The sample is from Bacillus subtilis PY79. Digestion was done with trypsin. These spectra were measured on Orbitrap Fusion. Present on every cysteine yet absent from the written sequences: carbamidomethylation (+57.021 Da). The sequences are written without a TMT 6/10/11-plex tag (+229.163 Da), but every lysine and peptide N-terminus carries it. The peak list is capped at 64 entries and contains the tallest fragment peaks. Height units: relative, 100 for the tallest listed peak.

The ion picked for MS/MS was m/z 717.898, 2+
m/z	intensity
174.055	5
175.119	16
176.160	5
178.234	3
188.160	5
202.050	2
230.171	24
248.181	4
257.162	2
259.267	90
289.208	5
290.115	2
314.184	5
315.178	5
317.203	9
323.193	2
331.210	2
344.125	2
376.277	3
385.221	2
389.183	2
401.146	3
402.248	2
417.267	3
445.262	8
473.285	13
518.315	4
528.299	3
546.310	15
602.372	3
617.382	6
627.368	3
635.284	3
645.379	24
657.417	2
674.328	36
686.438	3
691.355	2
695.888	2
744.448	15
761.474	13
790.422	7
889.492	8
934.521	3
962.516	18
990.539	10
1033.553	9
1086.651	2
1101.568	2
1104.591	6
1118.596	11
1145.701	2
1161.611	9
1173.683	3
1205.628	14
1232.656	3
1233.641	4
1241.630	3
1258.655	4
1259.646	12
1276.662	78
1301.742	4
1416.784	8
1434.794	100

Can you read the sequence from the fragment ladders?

The precursor ion at m/z 717.898 carries charge 2+, so its neutral mass is 1433.781 Da.

We read the y series from the C-terminus, starting from water plus a proton (19.018):
y1 175.119: +156.101 = R
y(n) 331.210: +156.091 = a gap that could be R, or G + V
y(n) 402.248: +71.038 = A
y(n) 473.285: +71.037 = A
y(n) 691.355: +218.070 = a gap that could be A + M(+15.99), or M + S
y(n) 790.422: +99.067 = V
y(n) 889.492: +99.070 = V
y(n) 990.539: +101.047 = T
y(n) 1118.596: +128.057 = Q
From the last y ion to the whole peptide (MH+): 316.19 = S with the terminal +229.16

The b ladder begins at 1.007 (a proton) and is read from the N-terminus:
b1 317.203: +316.196 = S with the terminal +229.16
b2 445.262: +128.059 = Q
b3 546.310: +101.048 = T
b4 645.379: +99.069 = V
b5 744.448: +99.069 = V
b(n) 962.516: +218.068 = a gap that could be A + M(+15.99), or M + S
b(n) 1033.553: +71.037 = A
b(n) 1104.591: +71.038 = A
b(n) 1161.611: +57.020 = G
MH+ less water exceeds the last b ion by 255.17, corresponding to a gap that could be R + V

Across the two ladders, b 1161.611 to the complement of y 175.119: 99.07 = V

Reading, N- to C-terminus: SQTVV[218.068]AAGVR (unresolved stretches are given as masses).

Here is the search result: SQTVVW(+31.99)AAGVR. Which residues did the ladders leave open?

218.068 Da is W(+31.99), whose residues add up to 218.069.
The whole peptide comes to 1433.783 Da, against 1433.781 measured.

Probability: 0.90
Ion assignments:
y1 175.119
intact tag 230.171
y2-NH3 257.162
a1 289.208
y3-NH3 314.184
b1 317.203
y3 331.210
y4-NH3 385.221
internal VW(+31.99)A 389.183
y4 402.248
a2 417.267
b2 445.262
y5 473.285
a3 518.315
b3-H2O 528.299
b3 546.310
a4 617.382
b4-H2O 627.368
b4 645.379
y6-NH3 674.328
y6 691.355
b5 744.448
y7 790.422
y8 889.492
a6 934.521
b6 962.516
y9 990.539
b7 1033.553
y10-NH3 1101.568
b8 1104.591
y10 1118.596
b9 1161.611
p 1434.794